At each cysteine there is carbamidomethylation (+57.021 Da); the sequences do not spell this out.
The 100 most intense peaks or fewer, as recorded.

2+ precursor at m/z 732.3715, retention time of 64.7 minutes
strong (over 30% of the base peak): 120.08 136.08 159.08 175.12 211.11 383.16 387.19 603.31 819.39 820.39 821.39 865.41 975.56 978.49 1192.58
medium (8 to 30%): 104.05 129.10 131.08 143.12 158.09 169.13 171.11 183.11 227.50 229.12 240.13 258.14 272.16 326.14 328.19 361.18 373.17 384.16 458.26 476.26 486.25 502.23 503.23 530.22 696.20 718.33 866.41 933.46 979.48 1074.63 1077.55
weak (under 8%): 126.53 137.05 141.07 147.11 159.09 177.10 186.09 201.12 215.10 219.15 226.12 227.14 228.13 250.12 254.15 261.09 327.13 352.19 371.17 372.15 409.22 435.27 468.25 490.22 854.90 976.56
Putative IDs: {"SALDVIFDLEADR": "99%"}
Calculated monoisotopic mass: 1462.7304 Da; Explained intensity: 47%; Bond coverage: 10 of 12; From protein: Peptidase, M16 (Pitrilysin) family (MXAN_0791, Q1DE69); Organism: Myxococcus xanthus; Observed mass: 1462.728 Da; Order taken from the database: S1-A2, A11-D12
Annotation: 175.12 = y1 +R, 361.18 = y3 +AD, 490.22 = y4 +E, 603.31 = y5 +L, 718.33 = y6 +D, 865.41 = y7 +F, 978.49 = y8 +I, 1077.55 = y9 +V, 1192.58 = y10 +D, 159.08 = b2 +SA, 272.16 = b3 +L, 387.19 = b4 +D, 486.25 = b5 +V, 158.09 = y1-NH3, 141.07 = b2-H2O, 254.15 = b3-H2O, 468.25 = b5-H2O, 131.08 = a2, 458.26 = a5, 201.12 = internal LD-CO, 215.10 = internal DV, 229.12 = internal LD, 328.19 = internal LDV, 120.08 = immonium F, 866.41 = y7 M+1, 979.48 = y8 M+1

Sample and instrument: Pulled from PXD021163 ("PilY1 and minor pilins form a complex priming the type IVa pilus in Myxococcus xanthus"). The sample was sourced from Myxococcus xanthus DK 1622. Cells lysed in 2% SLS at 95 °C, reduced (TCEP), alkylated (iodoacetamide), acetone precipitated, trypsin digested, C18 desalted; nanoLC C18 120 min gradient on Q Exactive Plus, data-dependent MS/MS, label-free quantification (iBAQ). Sample details: strain: DK1622 derivative. For digestion, trypsin was used.